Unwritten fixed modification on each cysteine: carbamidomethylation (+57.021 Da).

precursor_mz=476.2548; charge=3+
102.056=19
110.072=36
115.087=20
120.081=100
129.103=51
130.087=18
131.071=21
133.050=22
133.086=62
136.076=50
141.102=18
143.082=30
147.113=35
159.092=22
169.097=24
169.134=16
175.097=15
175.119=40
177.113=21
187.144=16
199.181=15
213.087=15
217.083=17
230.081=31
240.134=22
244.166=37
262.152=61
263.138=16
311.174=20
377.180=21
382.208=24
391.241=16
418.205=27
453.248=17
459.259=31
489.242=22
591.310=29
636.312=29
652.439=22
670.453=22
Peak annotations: 175.119 (y1), 418.205 (y4), 489.242 (y5), 636.312 (y6), 143.082 (b2), 311.174 (b4), 382.208 (b5), 453.248 (b6), 115.087 (a2), 240.134 (int AAP), 120.081 (imm(F))
Sequence: AAAPAAAAPVFAAGDR
Estimated confidence: 99%
Modifications: none | Molecular formula: C63H99N19O19 | Cleavages seen: 8 of 15 | Order not fixed by the main ion series: A3-P4, A7-V10, A13-D15

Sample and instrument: Cleaved with trypsin. Acquisition: HCD on Q Exactive.